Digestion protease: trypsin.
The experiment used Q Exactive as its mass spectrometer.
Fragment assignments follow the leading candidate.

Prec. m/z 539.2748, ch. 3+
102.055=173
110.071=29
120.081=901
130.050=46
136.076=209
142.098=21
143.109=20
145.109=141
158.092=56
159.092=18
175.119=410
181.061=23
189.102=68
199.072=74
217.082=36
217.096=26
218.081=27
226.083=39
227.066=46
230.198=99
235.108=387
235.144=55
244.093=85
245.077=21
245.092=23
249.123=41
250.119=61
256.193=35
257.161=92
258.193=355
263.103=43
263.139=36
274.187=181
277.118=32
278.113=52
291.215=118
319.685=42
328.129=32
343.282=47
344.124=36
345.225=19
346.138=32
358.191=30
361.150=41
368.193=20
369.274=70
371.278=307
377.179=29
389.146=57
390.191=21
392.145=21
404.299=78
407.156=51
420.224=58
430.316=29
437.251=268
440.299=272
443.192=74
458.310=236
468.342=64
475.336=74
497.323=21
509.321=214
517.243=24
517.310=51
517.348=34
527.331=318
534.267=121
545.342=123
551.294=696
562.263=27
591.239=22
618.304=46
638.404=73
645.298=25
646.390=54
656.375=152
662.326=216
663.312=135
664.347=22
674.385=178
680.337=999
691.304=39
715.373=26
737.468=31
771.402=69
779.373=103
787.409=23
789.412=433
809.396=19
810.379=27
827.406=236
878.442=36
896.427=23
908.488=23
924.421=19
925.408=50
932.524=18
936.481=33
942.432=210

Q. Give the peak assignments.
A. 175.119 y1 +R, 274.187 y2 +V, 437.251 y3 +Y, 551.294 y4 +N, 680.337 y5 +E, 827.406 y6 +F, 942.432 y7 +N[Deamidated], 258.193 b1 +[iTRAQ4plex]-L, 371.278 b2 +I, 458.310 b3 +S, 545.342 b4 +S, 674.385 b5 +E, 789.412 b6 +N[Deamidated], 936.481 b7 +F, 158.092 y1-17, 257.161 y2-17, 420.224 y3-17, 534.267 y4-17, 662.326 y5-18, 663.312 y5-17, 809.396 y6-18, 810.379 y6-17, 924.421 y7-18, 925.408 y7-17, 440.299 b3-18, 527.331 b4-18, 656.375 b5-18, 771.402 b6-18, 230.198 a1, 343.282 a2, 430.316 a3, 517.348 a4, 646.390 a5, 908.488 a7, 199.072 internal SE-18, 217.082 internal SE, 226.083 internal EN-18, 227.066 internal EN[Deamidated]-18, 235.108 internal N[Deamidated]F-28, 235.144 internal YV-28, 244.093 internal EN, 245.077 internal EN[Deamidated], 249.123 internal FE-28, 250.119 internal NY-28, 263.103 internal N[Deamidated]F, 263.139 internal YV, 277.118 internal FE, 278.113 internal NY, 389.146 internal ENY-18, 392.145 internal EN[Deamidated]F, 407.156 internal ENY, 102.055 imm(E), 120.081 imm(F), 136.076 imm(Y), 145.109 cleaved tag

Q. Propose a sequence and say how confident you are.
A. [iTRAQ4plex]-LISSEN[Deamidated]FENYVR
Confidence: 99%
Competing matches: none

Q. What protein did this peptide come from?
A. Fatty acid-binding protein 9 (Fabp9, O08716), residues 11 to 22 (not unique: other genes encoding it, 1).

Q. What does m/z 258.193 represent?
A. The peak at m/z 258.193 is assigned to b1, which represents the first residue (L), charge 1+.

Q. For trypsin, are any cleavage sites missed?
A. The peptide contains none.